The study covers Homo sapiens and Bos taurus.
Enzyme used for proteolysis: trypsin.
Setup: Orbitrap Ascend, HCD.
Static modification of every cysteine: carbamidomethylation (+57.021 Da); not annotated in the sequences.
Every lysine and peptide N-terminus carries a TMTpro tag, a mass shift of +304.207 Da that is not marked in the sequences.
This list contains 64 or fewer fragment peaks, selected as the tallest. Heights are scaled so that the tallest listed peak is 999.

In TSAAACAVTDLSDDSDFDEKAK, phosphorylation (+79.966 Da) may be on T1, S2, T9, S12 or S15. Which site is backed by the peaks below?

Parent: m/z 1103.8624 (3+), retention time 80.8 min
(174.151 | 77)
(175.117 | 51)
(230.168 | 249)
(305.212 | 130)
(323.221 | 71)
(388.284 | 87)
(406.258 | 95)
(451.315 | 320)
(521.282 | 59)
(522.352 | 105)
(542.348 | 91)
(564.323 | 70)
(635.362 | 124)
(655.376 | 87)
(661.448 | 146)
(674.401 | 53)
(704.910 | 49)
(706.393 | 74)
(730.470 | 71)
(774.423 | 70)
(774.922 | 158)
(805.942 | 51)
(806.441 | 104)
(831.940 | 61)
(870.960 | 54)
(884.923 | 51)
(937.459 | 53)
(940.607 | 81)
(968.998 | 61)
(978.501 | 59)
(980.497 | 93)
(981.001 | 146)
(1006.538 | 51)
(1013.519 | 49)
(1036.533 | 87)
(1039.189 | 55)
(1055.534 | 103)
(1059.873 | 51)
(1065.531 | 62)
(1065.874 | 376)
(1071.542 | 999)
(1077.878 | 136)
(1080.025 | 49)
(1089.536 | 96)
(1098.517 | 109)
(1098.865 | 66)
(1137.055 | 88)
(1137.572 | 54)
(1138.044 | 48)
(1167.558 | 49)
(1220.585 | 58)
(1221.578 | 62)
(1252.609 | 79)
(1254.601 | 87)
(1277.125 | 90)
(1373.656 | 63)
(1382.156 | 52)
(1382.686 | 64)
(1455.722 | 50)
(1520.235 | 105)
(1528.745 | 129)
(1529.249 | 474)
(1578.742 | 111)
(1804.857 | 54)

The modification sits at S12, so the peptide is TSAAACAVTDLS[Phospho]DDSDFDEKAK. The ions b9 at 1137.572 and b10 at 1252.609 fit S12 and not T9. Take y8(2+) at 774.423 and y9(2+) at 831.940: this evidence fits S12 and not S15. Supporting ion data: b4 at 635.362, b8 at 1036.533 and b10 at 1252.609. Fit: S12, not S2.

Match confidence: highly likely
Peak annotations:
451.315	y1
522.352	y2
542.348	y4(2+)
774.423	y8(2+)
831.940	y9(2+)
406.258	b1
564.323	b3
635.362	b4
706.393	b5
937.459	b7
1036.533	b8
1137.572	b9
1252.609	b10
980.497	y12-H3PO4(2+)
305.212	whole tag
981.001	y12-H3PO4(2+) iso1